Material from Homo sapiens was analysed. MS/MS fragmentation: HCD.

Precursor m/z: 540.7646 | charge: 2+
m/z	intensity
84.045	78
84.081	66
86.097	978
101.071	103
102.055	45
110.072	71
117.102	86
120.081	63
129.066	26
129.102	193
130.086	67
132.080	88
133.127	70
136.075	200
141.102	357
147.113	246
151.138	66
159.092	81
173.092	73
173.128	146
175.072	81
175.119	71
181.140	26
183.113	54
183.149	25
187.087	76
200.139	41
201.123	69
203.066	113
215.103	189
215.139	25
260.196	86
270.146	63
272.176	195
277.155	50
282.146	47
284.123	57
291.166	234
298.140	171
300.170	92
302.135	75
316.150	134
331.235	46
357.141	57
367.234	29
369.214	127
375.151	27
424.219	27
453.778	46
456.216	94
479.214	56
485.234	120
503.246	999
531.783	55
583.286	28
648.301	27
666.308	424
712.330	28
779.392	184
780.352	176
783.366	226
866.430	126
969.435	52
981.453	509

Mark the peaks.
y1 +K 147.113; y3 +GS 291.166; y5 +PD 503.246; y6 +Y 666.308; y7 +L 779.392; y8 +S 866.430; y9 +N(deam) 981.453; b2 +VN(deam) 215.103; b3 +S 302.135; y1-H2O 129.102; y1-NH3 130.086; y5-H2O 485.234; y6-H2O 648.301; b3-H2O 284.123; int SL-CO 173.128; int N(deam)S-CO 175.072; int SL-H2O 183.113; int SL 201.123; int N(deam)S 203.066; int LY 277.155; int N(deam)SL-H2O 298.140; int N(deam)SL 316.150; int PDGS 357.141; int N(deam)SLY 479.214; immonium K-NH3 84.081; immonium L/I 86.097; immonium Y 136.075

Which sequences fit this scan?
1. VN(deam)SLYPDGSK	high

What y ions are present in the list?
y1, y3, y5, y6, y7, y8 and y9.